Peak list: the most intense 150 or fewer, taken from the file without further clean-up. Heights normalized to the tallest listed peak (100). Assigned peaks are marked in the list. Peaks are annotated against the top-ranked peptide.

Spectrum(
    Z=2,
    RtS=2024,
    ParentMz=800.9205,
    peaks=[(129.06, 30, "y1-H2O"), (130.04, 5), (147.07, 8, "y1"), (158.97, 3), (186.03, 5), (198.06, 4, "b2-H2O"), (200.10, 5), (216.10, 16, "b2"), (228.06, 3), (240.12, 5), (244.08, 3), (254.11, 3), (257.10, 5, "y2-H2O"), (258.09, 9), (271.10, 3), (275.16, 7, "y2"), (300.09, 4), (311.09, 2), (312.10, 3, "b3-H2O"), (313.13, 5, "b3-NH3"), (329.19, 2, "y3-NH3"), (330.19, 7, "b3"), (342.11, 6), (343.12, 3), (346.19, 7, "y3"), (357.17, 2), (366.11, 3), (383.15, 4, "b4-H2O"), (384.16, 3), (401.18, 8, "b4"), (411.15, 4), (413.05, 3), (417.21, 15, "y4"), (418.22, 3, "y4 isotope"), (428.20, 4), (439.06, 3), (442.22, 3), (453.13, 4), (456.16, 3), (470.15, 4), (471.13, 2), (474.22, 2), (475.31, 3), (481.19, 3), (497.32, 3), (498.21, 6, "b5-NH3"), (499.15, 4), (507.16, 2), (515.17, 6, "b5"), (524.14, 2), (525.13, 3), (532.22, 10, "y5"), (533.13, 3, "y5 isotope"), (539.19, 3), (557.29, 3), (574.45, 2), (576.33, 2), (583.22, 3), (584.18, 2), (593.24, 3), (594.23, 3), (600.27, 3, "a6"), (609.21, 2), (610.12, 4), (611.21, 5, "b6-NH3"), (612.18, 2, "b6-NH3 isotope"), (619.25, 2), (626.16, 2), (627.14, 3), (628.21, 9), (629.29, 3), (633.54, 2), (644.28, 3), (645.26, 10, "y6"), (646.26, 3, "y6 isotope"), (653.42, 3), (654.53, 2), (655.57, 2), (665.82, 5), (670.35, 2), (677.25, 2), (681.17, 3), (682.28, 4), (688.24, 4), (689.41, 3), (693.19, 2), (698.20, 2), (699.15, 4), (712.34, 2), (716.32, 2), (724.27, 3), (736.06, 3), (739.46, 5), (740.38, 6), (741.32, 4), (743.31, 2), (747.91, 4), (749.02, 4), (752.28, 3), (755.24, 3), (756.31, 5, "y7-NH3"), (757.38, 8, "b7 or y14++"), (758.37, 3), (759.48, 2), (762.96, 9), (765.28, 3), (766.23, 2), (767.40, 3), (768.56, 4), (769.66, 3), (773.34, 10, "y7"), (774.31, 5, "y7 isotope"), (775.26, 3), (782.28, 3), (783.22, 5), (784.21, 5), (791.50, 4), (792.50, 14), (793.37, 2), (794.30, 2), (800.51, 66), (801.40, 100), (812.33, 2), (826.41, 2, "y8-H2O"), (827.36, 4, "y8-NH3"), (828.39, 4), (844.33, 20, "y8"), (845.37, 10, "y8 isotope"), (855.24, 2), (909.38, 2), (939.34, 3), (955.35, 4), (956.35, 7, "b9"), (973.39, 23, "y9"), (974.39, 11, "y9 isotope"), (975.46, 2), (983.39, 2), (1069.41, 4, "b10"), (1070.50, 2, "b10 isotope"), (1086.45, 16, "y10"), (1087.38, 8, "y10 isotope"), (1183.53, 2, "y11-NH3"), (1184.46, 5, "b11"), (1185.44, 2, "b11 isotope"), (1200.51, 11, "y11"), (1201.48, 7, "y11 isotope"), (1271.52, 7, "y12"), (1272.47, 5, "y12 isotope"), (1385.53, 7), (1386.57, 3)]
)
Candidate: SKNANLEAQLDAAQK [very strong]
Chemical formula: C66H113N21O25
Mass error: +3.0 ppm
Explained intensity: 40%
Bond coverage: 13 of 14
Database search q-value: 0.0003
Protein: Uncharacterized protein (A0A913WWE5)
Stretches of unproven order: S1-K2

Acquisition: The sample is from Exaiptasia diaphana. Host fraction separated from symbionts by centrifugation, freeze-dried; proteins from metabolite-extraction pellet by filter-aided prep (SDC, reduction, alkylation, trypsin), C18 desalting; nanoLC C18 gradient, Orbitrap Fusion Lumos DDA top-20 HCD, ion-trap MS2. Experimental condition: material: host tissue fraction (symbionts removed). The proteins underwent trypsin digestion. Instrument: Orbitrap Fusion Lumos (fragmentation by HCD). MS2 resolution: low (0.5 m/z tolerance).